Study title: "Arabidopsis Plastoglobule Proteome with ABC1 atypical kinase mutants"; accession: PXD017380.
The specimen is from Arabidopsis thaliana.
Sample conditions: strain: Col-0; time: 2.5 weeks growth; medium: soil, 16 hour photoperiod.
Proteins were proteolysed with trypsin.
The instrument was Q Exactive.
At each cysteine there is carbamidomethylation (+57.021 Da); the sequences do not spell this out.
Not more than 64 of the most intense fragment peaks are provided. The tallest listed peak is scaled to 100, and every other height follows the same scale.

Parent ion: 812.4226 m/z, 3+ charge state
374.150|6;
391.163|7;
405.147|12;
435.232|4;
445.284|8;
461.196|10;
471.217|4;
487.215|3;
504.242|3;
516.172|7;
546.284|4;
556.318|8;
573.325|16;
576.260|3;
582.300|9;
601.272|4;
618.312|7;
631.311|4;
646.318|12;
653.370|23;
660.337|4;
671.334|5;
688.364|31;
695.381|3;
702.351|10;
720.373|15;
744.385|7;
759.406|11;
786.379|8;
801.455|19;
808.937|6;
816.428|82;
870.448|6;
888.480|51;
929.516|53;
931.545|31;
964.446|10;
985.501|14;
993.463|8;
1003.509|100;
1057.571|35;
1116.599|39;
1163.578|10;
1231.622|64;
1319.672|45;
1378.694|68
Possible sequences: {"GLGKPAEYLQFDLDSLDQNLAK": "50%", "GLGKPAEYLQFDIDSLDQNLAK": "50%"}
The I/L forms fit the peaks equally well.
Labelled peaks under the best match: y9 (1003.509), b8 (816.428), y12 (1378.694), y11 (1231.622), b9 (929.516), y8 (888.480), b12 (1319.672), y10 (1116.599), b10 (1057.571), y6 (688.364), b7 (653.370), y7 (801.455), y9-H2O (985.501), internal PAEYLQ (702.351), y5-NH3 (556.318), y4 (445.284), internal QFD (391.163), y6-NH3 (671.334), b12++ (660.337)